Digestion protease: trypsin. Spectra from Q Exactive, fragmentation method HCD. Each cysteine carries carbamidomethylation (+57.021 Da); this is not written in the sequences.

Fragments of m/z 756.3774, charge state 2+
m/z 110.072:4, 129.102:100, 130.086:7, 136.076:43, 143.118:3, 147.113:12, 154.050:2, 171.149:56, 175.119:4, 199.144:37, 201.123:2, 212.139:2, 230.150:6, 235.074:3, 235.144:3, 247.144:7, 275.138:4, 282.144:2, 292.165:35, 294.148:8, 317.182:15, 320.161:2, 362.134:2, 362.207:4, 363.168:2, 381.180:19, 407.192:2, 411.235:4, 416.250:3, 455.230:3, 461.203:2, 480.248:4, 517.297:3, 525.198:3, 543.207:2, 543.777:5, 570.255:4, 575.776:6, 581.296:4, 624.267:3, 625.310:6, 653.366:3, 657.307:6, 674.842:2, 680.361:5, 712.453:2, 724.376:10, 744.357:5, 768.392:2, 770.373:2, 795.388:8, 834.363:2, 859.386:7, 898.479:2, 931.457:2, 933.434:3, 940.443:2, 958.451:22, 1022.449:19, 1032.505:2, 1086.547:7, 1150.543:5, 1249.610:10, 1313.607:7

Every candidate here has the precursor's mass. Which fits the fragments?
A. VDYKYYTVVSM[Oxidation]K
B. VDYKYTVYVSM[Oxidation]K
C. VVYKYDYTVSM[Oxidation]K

Answer: C

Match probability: 99%
Ions assigned:
  147.113 y1
  294.148 y2
  381.180 y3
  480.248 y4
  581.296 y5
  744.357 y6
  859.386 y7
  1022.449 y8
  1150.543 y9
  575.776 y9++
  1313.607 y10
  657.307 y10++
  199.144 b2
  362.207 b3
  653.366 b5
  768.392 b6
  931.457 b7
  1032.505 b8
  129.102 y1-H2O
  130.086 y1-NH3
  230.150 y2-CH4SO
  317.182 y3-CH4SO
  363.168 y3-H2O
  416.250 y4-CH4SO
  517.297 y5-CH4SO
  680.361 y6-CH4SO
  795.388 y7-CH4SO
  958.451 y8-CH4SO
  1086.547 y9-CH4SO
  543.777 y9-CH4SO++
  1249.610 y10-CH4SO
  625.310 y10-CH4SO++
  171.149 a2
  724.376 p-CH4SO++
  201.123 TV internal
  235.074 SM[Oxidation] internal
  292.165 YK internal
  407.192 KYD internal
  455.230 YKY internal
  543.207 YDYT internal
  570.255 YKYD internal
  136.076 Y immonium